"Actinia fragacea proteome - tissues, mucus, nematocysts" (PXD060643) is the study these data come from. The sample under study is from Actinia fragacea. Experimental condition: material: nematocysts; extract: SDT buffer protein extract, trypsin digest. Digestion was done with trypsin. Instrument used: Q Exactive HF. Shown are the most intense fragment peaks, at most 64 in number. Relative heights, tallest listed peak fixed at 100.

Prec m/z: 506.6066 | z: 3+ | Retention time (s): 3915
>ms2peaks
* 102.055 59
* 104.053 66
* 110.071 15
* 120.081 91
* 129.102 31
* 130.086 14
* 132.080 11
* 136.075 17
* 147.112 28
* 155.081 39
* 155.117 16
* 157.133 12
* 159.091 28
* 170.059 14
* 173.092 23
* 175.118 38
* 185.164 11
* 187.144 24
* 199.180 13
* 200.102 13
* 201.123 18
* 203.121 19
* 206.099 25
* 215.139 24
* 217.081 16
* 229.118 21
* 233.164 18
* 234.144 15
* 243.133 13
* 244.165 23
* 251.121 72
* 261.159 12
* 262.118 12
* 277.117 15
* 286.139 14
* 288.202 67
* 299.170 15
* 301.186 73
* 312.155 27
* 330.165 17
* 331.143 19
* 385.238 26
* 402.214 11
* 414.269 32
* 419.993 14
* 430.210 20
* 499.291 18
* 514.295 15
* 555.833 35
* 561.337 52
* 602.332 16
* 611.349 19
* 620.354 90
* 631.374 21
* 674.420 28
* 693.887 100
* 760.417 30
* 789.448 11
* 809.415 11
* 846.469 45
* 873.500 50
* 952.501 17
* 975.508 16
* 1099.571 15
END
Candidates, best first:
- VMAGALEGDIFIGPK, 0.99
Molecular formula: C69H112N16O20S; Theoretical neutral mass: 1516.7960 Da; Precursor error: +1.3 ppm; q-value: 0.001; From protein: Alpha-centractin (LOC116301964, A0A6P8IJV0); Measured neutral mass: 1516.798 Da; Residues whose order the peaks leave open: V1-A5
Fragment assignments:
- 102.06: immonium E
- 104.05: immonium M
- 120.08: immonium F
- 129.10: y1-H2O
- 130.09: y1-NH3
- 147.11: y1
- 200.10: internal-AGA
- 203.12: a2
- 244.17: y2
- 286.14: internal-GDI
- 301.19: y3
- 331.14: internal-MAGA
- 402.21: a5
- 414.27: y4
- 430.21: b5
- 561.34: y5
- 674.42: y6
- 789.45: y7
- 846.47: y8
- 975.51: y9